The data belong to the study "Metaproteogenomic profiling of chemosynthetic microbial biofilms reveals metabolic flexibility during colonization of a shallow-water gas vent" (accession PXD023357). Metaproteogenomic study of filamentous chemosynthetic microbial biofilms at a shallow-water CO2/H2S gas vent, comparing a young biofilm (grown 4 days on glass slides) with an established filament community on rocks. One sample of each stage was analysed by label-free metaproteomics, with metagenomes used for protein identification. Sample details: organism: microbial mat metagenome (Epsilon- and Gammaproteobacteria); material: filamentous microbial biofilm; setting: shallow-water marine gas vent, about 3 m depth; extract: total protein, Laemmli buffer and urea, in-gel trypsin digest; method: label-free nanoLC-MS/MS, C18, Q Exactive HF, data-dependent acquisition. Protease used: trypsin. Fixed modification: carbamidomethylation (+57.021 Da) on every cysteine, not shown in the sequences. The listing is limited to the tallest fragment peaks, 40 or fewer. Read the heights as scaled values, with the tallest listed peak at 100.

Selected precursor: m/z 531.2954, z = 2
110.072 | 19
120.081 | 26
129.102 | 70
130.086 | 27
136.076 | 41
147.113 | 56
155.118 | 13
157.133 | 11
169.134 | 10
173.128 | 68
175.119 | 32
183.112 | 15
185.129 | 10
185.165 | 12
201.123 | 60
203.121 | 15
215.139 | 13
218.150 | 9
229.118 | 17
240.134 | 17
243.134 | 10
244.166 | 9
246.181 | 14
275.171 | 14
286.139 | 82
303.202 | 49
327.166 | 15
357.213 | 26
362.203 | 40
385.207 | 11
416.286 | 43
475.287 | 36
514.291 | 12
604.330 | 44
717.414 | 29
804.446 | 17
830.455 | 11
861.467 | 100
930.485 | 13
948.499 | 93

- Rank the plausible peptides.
  LSGSIQ(+0.98)ISGAK
P(correct): 0.99
Not ruled out: none in contention

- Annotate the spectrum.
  [(147.113, "y1"), (218.150, "y2"), (275.171, "y3"), (362.203, "y4"), (475.287, "y5"), (604.330, "y6"), (717.414, "y7"), (804.446, "y8"), (861.467, "y9"), (948.499, "y10"), (201.123, "b2"), (129.102, "y1-H2O"), (130.086, "y1-NH3"), (930.485, "y10-H2O"), (183.112, "b2-H2O"), (240.134, "b3-H2O"), (327.166, "b4-H2O"), (173.128, "a2"), (215.139, "int IQ(+0.98)-CO"), (243.134, "int IQ(+0.98)")]

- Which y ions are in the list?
  y1, y2, y3, y4, y5, y6, y7, y8, y9 and y10.

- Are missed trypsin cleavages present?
  Zero.

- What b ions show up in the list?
  b2.

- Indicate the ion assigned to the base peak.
  The ion y9 accounts for m/z 861.467: the last 9 residues (GSIQISGAK), charge 1+.